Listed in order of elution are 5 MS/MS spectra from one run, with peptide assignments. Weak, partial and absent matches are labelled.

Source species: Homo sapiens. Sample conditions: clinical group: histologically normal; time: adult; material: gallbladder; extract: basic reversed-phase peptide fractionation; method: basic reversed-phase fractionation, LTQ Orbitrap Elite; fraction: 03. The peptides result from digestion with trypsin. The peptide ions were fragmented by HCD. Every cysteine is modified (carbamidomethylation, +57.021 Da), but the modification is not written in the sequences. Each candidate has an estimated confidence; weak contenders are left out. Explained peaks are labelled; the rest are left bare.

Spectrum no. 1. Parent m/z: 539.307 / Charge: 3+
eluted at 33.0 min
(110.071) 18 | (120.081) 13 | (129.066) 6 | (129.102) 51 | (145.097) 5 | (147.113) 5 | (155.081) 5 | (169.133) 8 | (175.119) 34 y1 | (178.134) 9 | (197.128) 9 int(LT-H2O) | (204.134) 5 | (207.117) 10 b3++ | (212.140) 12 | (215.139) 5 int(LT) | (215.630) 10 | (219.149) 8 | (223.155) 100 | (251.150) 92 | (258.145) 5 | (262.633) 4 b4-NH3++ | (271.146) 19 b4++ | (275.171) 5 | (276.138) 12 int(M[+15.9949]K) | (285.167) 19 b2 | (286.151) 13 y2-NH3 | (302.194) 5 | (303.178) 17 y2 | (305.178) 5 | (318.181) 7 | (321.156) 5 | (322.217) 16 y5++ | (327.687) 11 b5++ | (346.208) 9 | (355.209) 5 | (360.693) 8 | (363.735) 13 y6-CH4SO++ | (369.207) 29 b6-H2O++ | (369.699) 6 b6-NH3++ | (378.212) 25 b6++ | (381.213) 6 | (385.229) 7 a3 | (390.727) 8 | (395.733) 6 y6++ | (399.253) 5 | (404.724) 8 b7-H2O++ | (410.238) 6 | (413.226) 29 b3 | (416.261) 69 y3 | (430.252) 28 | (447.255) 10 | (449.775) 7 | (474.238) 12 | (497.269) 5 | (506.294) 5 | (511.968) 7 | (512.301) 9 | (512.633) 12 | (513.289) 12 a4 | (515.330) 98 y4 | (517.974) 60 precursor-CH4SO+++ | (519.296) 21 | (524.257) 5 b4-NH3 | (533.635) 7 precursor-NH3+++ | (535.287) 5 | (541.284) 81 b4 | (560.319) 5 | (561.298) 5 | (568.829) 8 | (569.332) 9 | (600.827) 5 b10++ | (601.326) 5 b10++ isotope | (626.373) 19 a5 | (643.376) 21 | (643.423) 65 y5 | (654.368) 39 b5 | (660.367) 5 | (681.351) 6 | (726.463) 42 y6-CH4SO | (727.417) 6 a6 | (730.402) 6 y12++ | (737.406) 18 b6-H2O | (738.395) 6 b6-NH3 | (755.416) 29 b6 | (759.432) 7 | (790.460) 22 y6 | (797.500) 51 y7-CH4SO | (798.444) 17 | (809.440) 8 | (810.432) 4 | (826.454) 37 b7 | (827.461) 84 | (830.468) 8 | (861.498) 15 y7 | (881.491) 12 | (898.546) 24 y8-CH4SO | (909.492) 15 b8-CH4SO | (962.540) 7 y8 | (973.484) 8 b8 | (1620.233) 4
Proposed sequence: RQQQLTAM[+15.9949]KVIQR [0.50]; RQQQLTAM[+15.9949]KVLQR [0.50]
Mass alone cannot separate the I and L versions.

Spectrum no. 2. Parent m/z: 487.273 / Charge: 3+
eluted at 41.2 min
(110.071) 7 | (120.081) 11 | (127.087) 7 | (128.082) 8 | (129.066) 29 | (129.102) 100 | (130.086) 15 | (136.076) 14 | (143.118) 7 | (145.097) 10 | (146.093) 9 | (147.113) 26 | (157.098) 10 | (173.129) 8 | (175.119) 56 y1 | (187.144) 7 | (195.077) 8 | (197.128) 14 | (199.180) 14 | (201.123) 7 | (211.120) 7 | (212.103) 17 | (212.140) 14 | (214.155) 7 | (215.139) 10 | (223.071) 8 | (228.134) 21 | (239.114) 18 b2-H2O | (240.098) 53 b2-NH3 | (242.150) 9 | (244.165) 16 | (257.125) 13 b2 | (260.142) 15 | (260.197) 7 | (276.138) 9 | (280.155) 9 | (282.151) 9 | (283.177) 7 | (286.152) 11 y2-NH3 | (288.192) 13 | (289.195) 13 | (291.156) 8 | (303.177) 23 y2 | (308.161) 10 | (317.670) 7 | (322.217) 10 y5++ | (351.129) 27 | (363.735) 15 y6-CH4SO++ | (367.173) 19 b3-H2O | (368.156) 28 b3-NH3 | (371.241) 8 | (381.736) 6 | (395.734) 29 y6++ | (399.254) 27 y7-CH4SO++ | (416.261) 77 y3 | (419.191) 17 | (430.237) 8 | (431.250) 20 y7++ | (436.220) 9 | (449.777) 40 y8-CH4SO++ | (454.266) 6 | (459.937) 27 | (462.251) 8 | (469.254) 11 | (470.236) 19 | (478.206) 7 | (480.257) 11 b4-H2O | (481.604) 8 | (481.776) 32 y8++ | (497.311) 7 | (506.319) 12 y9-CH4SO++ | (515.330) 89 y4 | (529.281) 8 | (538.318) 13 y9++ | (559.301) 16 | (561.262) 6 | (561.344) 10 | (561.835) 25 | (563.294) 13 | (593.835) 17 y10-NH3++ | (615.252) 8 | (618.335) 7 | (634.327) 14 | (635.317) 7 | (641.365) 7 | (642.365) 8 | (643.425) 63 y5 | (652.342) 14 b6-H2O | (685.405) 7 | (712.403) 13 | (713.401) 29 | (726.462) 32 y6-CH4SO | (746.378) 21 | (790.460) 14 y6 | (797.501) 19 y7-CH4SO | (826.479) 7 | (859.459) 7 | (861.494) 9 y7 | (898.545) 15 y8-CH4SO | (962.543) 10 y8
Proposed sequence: QQQLTAM[+15.9949]KVIQR [0.50]; QQQLTAM[+15.9949]KVLQR [0.50]
Mass alone cannot separate the I and L versions.

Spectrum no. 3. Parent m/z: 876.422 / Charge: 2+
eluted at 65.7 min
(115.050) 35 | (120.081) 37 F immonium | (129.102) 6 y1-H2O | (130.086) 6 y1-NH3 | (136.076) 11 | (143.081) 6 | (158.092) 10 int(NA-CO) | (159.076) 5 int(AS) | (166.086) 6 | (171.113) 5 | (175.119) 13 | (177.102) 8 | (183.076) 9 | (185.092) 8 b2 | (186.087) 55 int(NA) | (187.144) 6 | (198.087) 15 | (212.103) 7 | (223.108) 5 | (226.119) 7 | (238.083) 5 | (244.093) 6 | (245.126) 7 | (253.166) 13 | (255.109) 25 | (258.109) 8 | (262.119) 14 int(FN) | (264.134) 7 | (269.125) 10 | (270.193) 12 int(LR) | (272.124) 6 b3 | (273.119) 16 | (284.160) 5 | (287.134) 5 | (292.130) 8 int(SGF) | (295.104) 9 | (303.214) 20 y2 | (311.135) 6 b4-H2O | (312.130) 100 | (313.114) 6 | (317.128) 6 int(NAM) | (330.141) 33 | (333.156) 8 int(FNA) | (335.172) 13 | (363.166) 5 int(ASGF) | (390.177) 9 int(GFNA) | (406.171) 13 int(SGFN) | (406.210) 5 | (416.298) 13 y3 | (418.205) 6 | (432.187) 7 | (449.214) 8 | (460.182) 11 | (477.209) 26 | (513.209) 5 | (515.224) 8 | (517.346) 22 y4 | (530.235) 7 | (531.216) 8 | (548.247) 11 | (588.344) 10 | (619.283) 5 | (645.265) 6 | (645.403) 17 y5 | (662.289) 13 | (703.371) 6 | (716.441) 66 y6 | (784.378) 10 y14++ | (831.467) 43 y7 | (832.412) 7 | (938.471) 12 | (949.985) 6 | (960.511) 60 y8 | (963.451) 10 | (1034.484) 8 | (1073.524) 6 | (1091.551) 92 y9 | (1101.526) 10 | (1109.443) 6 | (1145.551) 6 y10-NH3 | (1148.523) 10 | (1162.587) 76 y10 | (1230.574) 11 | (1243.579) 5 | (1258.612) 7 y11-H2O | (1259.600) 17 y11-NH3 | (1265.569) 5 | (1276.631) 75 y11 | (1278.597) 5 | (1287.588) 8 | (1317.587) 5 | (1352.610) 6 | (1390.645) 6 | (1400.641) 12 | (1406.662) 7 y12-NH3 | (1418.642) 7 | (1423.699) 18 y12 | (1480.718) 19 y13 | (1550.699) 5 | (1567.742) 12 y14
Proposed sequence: [+42.0106]-AASGFNAMEDAQTLRK [0.99]
Modifications: acetylation on the N-terminus; Molecular formula: C73H118N22O26S; Share of listed intensity explained: 53%; Source protein: Annexin A4 (ANXA4, P09525)

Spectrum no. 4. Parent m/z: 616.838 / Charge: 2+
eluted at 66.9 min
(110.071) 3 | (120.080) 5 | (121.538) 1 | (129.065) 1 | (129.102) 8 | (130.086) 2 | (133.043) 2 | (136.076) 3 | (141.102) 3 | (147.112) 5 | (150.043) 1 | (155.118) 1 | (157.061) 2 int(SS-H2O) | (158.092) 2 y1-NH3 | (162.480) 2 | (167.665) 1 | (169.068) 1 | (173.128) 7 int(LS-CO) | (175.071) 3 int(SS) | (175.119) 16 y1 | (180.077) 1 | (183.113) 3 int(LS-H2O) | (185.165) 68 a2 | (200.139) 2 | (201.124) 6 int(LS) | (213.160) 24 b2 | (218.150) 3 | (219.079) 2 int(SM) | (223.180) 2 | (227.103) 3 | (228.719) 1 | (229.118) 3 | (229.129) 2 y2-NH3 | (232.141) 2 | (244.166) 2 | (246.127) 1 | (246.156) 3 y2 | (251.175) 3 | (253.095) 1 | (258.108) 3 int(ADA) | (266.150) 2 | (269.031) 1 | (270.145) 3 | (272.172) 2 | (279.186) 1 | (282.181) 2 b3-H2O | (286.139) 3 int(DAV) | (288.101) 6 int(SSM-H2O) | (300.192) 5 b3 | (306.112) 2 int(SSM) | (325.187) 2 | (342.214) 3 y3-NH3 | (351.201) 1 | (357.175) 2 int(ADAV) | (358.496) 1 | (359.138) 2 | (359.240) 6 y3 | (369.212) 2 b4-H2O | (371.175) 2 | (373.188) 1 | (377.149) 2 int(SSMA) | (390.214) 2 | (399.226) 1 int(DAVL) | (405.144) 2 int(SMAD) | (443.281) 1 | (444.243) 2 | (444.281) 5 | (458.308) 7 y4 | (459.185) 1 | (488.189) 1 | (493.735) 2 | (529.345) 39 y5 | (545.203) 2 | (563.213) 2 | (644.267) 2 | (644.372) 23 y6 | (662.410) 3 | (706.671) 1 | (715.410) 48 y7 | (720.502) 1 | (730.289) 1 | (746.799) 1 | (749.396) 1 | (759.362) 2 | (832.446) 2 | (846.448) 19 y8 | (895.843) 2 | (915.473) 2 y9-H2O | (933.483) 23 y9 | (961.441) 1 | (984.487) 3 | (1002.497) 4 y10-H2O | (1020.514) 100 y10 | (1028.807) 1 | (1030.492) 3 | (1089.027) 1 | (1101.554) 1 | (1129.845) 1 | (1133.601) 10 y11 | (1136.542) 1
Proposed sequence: VLSSMADAVLAR [0.99]
Modifications: none; Molecular formula: C52H93N15O17S; Share of listed intensity explained: 77%; Source protein: Ornithine transcarbamylase, mitochondrial (OTC, P00480)

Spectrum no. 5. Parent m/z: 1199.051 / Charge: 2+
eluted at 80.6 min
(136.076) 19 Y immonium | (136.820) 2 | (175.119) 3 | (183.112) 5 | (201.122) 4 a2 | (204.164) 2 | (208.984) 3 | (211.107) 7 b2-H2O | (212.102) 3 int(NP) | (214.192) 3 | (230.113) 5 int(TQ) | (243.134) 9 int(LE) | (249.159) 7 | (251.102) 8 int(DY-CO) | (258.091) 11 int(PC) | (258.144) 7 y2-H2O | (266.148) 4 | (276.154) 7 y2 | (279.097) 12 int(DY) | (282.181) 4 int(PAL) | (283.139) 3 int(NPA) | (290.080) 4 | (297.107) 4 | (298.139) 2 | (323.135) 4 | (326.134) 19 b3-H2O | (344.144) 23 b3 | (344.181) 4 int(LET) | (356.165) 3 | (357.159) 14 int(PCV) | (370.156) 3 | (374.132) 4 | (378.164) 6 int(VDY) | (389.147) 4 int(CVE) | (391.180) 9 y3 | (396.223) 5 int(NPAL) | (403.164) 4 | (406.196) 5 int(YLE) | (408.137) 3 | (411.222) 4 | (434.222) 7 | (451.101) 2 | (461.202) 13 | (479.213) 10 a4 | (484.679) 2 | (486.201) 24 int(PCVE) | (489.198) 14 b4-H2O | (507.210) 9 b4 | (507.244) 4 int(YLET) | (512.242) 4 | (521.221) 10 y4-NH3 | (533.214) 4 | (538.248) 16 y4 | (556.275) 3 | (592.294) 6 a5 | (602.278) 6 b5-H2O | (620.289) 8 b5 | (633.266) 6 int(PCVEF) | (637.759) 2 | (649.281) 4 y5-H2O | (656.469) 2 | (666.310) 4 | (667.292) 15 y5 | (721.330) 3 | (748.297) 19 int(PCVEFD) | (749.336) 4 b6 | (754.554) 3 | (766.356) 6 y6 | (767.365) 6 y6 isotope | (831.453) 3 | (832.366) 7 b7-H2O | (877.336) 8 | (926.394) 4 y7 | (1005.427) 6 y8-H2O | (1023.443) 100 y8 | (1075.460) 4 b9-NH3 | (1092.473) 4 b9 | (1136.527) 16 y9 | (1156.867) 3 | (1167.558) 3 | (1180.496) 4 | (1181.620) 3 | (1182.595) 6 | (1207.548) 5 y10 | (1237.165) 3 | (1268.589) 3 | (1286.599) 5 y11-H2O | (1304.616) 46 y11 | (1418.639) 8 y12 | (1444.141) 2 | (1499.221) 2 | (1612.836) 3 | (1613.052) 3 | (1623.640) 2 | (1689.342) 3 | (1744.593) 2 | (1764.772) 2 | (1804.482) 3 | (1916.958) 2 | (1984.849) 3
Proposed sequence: EVDYLETQNPALPCVEFDEK selected as M+1 [0.90]
Modifications: only the fixed ones; Molecular formula: C105H158N24O38S; Share of listed intensity explained: 76%; Source protein: Olfactomedin-like protein 3 (OLFML3, Q9NRN5)